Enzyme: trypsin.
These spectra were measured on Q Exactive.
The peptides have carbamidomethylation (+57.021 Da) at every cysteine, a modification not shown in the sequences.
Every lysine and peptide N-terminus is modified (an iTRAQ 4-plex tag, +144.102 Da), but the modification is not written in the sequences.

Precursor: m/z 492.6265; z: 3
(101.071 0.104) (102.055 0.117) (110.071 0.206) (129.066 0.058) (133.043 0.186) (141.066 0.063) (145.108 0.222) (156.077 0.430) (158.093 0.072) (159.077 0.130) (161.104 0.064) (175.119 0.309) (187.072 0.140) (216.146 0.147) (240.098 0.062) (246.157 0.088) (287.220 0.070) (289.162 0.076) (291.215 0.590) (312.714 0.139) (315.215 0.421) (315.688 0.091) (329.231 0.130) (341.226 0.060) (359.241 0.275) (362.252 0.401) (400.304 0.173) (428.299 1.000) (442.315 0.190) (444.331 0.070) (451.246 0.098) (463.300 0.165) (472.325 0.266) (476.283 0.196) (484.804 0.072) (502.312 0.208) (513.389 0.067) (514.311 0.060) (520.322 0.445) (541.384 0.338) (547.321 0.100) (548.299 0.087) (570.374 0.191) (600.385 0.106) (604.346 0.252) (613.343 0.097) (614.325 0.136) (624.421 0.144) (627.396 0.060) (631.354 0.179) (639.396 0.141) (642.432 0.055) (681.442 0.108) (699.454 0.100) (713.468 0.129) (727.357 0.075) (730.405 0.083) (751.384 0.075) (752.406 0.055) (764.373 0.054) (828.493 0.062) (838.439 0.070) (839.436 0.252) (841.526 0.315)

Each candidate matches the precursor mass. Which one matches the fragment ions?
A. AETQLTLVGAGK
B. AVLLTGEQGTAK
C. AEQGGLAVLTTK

B
b and y ions that find a matching peak: 2 for A, 11 for B and 3 for C.

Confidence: secure, 99%
Peak identities: 291.215 -> y_1 | 362.252 -> y_2 | 463.300 -> y_3 | 520.322 -> y_4 | 216.146 -> b_1 | 315.215 -> b_2 | 428.299 -> b_3 | 541.384 -> b_4 | 642.432 -> b_5 | 699.454 -> b_6 | 828.493 -> b_7 | 502.312 -> y_4-18 | 631.354 -> y_5-17 | 315.688 -> y_5-18^2 | 624.421 -> b_5-18 | 681.442 -> b_6-18 | 287.220 -> a_2 | 400.304 -> a_3 | 513.389 -> a_4 | 141.066 -> int. TG-18 | 159.077 -> int. TG | 187.072 -> int. GE | 101.071 -> imm. Q | 102.055 -> imm. E | 145.108 -> tag ion